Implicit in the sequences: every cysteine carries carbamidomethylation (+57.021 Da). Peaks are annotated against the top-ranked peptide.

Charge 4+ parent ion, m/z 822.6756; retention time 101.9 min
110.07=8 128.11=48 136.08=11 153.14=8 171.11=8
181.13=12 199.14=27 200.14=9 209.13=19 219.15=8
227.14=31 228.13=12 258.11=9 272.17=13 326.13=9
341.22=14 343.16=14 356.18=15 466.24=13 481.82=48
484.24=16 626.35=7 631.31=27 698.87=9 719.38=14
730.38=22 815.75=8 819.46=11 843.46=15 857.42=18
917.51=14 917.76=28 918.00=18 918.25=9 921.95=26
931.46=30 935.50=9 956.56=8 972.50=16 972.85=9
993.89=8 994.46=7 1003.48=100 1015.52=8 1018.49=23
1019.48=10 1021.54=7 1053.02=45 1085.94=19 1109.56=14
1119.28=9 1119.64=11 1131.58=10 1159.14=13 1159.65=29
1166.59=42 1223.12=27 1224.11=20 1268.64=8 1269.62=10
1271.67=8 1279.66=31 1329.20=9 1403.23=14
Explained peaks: 1003.48 y17^2, 128.11 a1, 1053.02 y18^2, 1166.59 y20^2, 227.14 b2, 1279.66 y22^2, 931.46 y8, 199.14 a2, 631.31 b5, 1223.12 y21^2, 921.95 y16^2, 1018.49 y9, 730.38 b6, 209.13 b2-H2O, 857.42 y15^2, 484.24 b4, 356.18 b3, 843.46 b7, 341.22 int. LLN, 719.38 y6, 1109.56 y19^2, 272.17 y2, 228.13 int. LN, 136.08 imm(Y), 1131.58 y10, 1329.20 y23^2, 698.87 y12^2, 200.14 int. LN-CO, 935.50 y24^3, 258.11 int. EQ, 1268.64 y11, 815.75 y21^3, 110.07 imm(H)
Best match: [Acetyl]-LAEQFVLLNLVYETTDKHLSPDGQYVPR (99%)
Modifications: acetylation on the N-terminus; Elemental formula: C150H231N37O46; Calculated mass: 3286.6874 Da; Error: -4.3 ppm; Explained intensity: 63%; Residues whose order the peaks leave open: L1-A2, T14-D16, P21-D22, G23-V26, P27-R28

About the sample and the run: Derived from Homo sapiens. Proteolysis: trypsin. MS2 fragmentation method: HCD.